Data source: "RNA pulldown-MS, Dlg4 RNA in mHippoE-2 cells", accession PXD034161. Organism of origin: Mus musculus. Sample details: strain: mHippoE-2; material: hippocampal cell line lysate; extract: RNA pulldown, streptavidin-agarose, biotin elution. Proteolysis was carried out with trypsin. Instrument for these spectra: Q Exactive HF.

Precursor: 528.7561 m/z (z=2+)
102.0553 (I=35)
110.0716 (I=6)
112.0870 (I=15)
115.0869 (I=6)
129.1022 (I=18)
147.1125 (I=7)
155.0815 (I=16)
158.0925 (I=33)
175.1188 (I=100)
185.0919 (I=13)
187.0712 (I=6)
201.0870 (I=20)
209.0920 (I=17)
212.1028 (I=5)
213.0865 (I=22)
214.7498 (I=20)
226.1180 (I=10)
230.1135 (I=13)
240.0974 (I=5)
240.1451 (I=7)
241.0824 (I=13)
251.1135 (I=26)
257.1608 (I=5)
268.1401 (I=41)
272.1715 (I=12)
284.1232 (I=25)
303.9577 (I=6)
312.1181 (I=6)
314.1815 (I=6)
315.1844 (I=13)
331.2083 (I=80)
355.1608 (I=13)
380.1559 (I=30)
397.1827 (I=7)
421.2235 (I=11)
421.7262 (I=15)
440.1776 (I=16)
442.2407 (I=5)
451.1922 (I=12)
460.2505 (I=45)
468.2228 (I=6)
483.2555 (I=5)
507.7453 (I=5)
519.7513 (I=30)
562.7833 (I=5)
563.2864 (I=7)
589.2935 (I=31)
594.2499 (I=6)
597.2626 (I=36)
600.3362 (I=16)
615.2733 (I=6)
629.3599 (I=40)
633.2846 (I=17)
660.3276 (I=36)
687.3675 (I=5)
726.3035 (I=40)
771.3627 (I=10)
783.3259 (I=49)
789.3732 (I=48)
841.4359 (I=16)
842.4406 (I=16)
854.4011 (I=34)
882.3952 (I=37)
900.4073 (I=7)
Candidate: (-17.03)-QREAEEGVR [99%]
Modifications: cyclisation to pyroglutamate on the N-terminus
Cleavages seen: 7 of 8
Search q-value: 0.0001
Protein match: Plectin (Plec, Q9QXS1)
Taxon: Mus musculus
Fragment matches:
mz,ion
102.0553,Imm-E
112.0870,Imm-R-NH3
158.0925,y1-NH3+
175.1188,y1+
187.0712,internal-EG
201.0870,internal-EA
240.1451,a2+
251.1135,b2-NH3+
257.1608,y2-NH3+
268.1401,b2+
314.1815,y3-NH3+
331.2083,y3+
380.1559,b3-NH3+
397.1827,b3+
442.2407,y4-H2O+
451.1922,b4-NH3+
460.2505,y4+
468.2228,b4+
519.7513,precursor-H2O++
589.2935,y5+
597.2626,b5+
660.3276,y6+
726.3035,b6+
771.3627,y7-H2O+
783.3259,b7+
789.3732,y7+
854.4011,a8+
882.3952,b8+